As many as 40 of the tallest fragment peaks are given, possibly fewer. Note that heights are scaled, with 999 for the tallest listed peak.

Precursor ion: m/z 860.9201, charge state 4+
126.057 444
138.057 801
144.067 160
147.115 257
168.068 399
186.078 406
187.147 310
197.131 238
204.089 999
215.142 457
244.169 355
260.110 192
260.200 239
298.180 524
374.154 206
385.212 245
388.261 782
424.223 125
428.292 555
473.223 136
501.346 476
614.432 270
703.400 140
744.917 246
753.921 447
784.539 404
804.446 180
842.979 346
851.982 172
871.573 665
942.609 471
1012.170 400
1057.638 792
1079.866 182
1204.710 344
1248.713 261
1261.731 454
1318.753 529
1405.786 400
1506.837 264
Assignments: none
Ranked matches: unassigned

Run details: Experimental condition: material: bacterial cells; medium: meat simulation medium; time: exponential growth phase. Enzyme: trypsin. Instrument and fragmentation method: Q Exactive HF-X, HCD.